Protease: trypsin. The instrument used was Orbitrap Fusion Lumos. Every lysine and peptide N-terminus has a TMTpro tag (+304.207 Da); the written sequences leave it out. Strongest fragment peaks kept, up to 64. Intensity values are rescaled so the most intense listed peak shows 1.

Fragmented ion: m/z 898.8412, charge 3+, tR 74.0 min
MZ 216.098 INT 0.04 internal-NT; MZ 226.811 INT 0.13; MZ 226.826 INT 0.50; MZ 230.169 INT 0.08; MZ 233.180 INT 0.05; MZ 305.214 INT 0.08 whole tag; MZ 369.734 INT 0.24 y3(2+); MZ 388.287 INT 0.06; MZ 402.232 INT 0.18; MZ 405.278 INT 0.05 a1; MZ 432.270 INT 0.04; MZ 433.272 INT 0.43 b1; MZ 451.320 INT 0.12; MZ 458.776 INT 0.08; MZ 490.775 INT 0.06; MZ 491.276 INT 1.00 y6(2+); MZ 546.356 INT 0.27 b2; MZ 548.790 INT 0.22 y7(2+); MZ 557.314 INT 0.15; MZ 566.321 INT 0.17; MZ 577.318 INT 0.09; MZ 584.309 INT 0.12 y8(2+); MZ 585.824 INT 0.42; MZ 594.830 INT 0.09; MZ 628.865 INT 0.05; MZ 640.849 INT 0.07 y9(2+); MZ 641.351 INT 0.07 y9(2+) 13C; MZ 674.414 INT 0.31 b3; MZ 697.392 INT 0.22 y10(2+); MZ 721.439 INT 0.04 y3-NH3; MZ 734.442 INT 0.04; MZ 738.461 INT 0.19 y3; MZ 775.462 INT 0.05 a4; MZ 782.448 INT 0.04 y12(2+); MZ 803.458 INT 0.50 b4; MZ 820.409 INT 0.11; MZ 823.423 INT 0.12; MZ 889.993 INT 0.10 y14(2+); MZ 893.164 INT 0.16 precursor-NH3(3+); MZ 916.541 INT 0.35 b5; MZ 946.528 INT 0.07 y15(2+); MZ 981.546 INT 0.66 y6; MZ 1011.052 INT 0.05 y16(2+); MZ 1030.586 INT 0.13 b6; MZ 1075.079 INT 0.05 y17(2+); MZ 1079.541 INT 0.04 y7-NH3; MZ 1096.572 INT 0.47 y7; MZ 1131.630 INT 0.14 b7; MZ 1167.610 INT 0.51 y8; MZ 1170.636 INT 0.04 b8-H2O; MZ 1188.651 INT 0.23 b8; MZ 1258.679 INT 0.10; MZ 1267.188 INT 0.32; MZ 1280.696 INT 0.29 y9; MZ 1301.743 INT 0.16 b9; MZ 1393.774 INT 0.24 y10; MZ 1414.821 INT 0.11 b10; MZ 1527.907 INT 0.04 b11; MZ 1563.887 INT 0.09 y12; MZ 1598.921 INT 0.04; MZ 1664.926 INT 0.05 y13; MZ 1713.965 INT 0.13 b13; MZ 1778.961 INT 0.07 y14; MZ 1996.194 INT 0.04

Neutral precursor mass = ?
2693.502 Da, i.e. (m/z − 1.00728) × 3.

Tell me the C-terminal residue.
Arginine [R].

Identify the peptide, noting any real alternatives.
QIQEINTGILIAN(deam)GADMKR
Confidence: high, 99%